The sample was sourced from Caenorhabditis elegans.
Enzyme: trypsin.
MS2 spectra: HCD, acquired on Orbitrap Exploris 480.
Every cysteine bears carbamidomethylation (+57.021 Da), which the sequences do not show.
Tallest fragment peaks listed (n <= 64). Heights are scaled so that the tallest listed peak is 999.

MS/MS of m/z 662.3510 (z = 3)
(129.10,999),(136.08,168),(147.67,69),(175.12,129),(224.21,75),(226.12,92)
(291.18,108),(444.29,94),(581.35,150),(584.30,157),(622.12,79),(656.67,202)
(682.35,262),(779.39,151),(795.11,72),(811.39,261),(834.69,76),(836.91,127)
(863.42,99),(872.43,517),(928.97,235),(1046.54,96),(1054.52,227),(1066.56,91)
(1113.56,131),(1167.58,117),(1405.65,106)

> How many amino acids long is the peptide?
Number of residues: 18.

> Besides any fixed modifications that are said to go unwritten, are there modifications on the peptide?
The answer is no.

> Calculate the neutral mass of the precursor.
1984.031 Da, the result of (m/z minus 1.00728) times 3.

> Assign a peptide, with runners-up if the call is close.
KIADSFGVLDKESGLSYR (very high)

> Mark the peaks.
| m/z | ion |
|---|---|
| 136.08 | imm. Y |
| 175.12 | y1 |
| 584.30 | y10++ |
| 656.67 | parent-NH3+++ |
| 682.35 | y6 |
| 779.39 | y14++ |
| 811.39 | y7 |
| 836.91 | y15++ |
| 863.42 | y16-H2O++ |
| 872.43 | y16++ |
| 928.97 | y17++ |
| 1046.54 | b10 |
| 1054.52 | y9 |
| 1167.58 | y10 |

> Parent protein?
Probable peroxiredoxin prdx-3 (prdx-3, Q21824), residues 137 to 154.

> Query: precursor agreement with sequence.
The m/z calculates to 662.3495, so the error is +2.3 ppm.

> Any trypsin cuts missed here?
2 (after K1 and K11).